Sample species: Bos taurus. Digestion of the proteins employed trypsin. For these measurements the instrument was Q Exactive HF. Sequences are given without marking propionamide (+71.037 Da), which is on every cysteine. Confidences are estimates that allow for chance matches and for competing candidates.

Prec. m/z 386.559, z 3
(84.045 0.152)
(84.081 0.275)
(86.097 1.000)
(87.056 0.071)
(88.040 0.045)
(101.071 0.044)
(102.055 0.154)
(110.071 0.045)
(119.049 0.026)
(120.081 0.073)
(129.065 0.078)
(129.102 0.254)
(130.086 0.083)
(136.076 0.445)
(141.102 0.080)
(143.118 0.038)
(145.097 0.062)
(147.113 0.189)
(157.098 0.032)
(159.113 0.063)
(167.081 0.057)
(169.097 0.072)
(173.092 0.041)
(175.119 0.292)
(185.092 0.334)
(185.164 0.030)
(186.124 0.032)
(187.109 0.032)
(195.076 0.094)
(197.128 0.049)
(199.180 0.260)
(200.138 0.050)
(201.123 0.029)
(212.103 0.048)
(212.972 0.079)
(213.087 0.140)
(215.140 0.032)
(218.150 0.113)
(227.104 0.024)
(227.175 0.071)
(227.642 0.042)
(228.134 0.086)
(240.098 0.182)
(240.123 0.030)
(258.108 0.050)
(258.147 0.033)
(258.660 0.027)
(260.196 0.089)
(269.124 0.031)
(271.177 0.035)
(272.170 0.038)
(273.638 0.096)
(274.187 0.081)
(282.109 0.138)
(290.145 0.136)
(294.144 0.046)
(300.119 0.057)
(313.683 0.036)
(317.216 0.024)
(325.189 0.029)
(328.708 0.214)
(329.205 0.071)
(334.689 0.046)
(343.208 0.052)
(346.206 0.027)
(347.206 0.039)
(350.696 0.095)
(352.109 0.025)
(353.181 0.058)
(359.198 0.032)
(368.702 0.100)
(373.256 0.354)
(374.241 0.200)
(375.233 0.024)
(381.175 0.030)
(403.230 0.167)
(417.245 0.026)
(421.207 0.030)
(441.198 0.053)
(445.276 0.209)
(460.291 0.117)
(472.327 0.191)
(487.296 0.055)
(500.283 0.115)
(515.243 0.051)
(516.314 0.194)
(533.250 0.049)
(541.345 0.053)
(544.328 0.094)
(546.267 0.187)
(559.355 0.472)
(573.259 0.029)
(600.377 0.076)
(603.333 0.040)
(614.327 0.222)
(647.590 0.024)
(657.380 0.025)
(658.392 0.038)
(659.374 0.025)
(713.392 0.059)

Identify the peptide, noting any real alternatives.
RTEINVAGVAK
P(correct): 99%
Runners-up: -

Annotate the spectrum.
  84.045 immonium E-H2O
  84.081 immonium K-NH3
  86.097 immonium L/I
  87.056 immonium N
  102.055 immonium E
  129.102 y_1-H2O
  130.086 y_1-NH3
  147.113 y_1
  159.113 y_3²⁺
  200.138 y_2-H2O
  201.123 y_2-NH3
  218.150 y_2
  228.134 int VAG
  317.216 y_3
  359.198 a_3
  374.241 y_4
  445.276 y_5
  500.283 b_4
  614.327 b_5
  658.392 y_7
  713.392 b_6